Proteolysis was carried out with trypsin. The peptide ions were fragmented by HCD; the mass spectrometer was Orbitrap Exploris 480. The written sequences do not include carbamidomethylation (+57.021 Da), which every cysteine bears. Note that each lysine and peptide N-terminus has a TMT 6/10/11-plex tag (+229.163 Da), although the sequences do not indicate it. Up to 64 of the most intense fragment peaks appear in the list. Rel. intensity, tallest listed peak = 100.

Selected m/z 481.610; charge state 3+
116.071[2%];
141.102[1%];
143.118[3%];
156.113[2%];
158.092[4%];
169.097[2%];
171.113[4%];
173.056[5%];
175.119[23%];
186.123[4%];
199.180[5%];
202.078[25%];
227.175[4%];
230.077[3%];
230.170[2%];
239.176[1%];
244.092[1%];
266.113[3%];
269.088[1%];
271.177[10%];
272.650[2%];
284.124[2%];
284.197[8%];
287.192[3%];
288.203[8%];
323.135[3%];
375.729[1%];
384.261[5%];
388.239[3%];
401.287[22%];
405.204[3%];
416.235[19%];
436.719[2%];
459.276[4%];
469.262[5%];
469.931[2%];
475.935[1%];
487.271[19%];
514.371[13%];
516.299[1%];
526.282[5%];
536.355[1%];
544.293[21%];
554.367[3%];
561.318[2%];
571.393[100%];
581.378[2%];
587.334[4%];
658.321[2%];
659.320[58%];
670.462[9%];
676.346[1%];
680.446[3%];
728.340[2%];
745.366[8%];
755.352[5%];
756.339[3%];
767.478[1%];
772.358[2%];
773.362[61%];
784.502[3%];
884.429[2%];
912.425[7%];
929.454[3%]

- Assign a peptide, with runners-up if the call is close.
  GEAGDNVGLLLR
Estimated confidence: confident, 99%
Competing matches: -

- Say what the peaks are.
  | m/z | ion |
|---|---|
| 143.118 | int(GL-CO) |
| 158.092 | y1-NH3 |
| 171.113 | int(GL) |
| 173.056 | int(GD) |
| 175.119 | y1 |
| 199.180 | int(LL-CO) |
| 227.175 | int(LL) |
| 230.077 | int(DN) |
| 230.170 | tag ion |
| 244.092 | int(AGD) |
| 271.177 | y2-NH3 |
| 284.197 | int(GLL) |
| 287.192 | b1 |
| 288.203 | y2 |
| 384.261 | y3-NH3 |
| 388.239 | a2 |
| 401.287 | y3 |
| 416.235 | b2 |
| 459.276 | a3 |
| 469.262 | b3-H2O |
| 475.935 | p-NH3+++ |
| 487.271 | b3 |
| 514.371 | y4 |
| 516.299 | a4 |
| 526.282 | b4-H2O |
| 544.293 | b4 |
| 554.367 | y5-NH3 |
| 571.393 | y5 |
| 659.320 | b5 |
| 670.462 | y6 |
| 745.366 | a6 |
| 755.352 | b6-H2O |
| 756.339 | b6-NH3 |
| 767.478 | y7-NH3 |
| 773.362 | b6 |
| 784.502 | y7 |
| 912.425 | b8-NH3 |
| 929.454 | b8 |

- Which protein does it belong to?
  Elongation factor Tu (tuf, A0A1Z3W546, Chryseobacterium indologenes), residues 278 to 289; the same sequence is also encoded elsewhere (other genes: 1).

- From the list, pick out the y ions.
  y1, y2, y3, y4, y5, y6 and y7.